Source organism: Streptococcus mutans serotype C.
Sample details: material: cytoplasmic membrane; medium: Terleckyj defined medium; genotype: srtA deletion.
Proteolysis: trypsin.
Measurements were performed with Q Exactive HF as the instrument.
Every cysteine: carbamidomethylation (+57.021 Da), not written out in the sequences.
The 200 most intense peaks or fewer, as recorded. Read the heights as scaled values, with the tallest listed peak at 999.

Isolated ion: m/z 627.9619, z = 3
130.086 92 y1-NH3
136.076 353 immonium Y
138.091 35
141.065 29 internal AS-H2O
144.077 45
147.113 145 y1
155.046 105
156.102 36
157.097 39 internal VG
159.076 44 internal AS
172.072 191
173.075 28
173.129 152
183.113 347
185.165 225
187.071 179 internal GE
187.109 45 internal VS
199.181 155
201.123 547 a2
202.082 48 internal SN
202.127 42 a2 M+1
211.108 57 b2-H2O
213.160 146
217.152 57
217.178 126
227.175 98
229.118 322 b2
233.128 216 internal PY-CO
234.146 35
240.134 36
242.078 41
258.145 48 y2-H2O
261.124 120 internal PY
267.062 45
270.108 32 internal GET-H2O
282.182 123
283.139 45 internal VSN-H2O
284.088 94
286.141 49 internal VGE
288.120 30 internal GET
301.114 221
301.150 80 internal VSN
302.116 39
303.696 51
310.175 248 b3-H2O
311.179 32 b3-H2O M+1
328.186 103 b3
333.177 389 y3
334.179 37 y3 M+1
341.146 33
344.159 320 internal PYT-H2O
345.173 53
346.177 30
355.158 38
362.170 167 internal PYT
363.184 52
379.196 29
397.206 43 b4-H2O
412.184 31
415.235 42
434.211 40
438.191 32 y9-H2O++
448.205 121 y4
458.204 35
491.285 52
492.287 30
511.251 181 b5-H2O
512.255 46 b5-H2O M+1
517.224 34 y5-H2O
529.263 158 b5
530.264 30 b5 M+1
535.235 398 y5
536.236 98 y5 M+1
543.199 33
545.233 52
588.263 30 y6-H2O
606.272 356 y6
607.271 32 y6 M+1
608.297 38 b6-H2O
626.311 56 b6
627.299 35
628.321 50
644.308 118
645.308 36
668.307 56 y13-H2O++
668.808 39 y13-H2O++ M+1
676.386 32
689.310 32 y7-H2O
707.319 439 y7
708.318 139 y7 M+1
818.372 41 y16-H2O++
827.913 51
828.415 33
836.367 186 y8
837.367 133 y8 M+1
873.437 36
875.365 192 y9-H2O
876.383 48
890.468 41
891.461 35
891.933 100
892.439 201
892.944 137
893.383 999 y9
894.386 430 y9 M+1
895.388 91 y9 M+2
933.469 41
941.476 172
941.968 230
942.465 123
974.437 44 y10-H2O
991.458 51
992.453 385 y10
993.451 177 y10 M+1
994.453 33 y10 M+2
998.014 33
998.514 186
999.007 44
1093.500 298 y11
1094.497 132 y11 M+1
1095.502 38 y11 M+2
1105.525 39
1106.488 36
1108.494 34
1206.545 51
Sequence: EVVSNPYTVGETASN[Deamidated]GEK [99%]
Molecular formula: C79H124N20O33 | Calculated mass: 1880.8640 Da | Intensity explained: 65% | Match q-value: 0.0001 | Species: Streptococcus mutans | Order not fixed by the main ion series: E1-V2, S4-N5, G16-E17